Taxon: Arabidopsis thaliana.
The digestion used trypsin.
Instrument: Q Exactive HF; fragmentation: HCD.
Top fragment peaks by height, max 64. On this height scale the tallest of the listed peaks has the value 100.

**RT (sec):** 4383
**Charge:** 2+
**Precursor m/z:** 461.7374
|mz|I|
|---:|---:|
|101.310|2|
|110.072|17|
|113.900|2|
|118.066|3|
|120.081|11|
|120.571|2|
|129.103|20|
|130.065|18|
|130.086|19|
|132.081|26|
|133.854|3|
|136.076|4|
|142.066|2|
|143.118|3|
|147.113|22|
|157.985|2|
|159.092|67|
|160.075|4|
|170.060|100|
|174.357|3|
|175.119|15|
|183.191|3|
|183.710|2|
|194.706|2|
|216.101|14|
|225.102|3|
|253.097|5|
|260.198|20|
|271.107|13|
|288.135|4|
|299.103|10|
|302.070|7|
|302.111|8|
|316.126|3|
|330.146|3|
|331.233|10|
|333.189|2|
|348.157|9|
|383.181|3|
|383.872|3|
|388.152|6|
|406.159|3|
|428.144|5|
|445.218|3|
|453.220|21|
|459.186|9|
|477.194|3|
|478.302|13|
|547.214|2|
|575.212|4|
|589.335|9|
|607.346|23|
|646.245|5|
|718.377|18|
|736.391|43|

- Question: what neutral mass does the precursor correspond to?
  (m/z − 1.00728) × 2 = 921.460 Da.

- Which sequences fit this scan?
  WEEFALK
Posterior probability: 0.99

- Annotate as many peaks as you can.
  * 147.113 = y1
* 260.198 = y2
* 331.233 = y3
* 478.302 = y4
* 607.346 = y5
* 736.391 = y6
* 316.126 = b2
* 129.103 = y1-H2O
* 130.086 = y1-NH3
* 589.335 = y5-H2O
* 718.377 = y6-H2O
* 288.135 = a2
* 453.220 = prec-NH3 2+
* 330.146 = internal EFA-H2O
* 348.157 = internal EFA
* 388.152 = internal EEF-H2O
* 406.159 = internal EEF
* 477.194 = internal EEFA
* 120.081 = immonium F
* 159.092 = immonium W

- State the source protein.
  Ribosome biogenesis regulatory protein homolog (At2g37990, Q9SH88), residues 94 to 100 (shared; other genes: 3).

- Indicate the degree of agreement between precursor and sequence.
  A theoretical m/z of 461.7371 puts the error at +0.7 ppm.

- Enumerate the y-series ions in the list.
  y1, y2, y3, y4, y5 and y6.

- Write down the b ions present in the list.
  b2.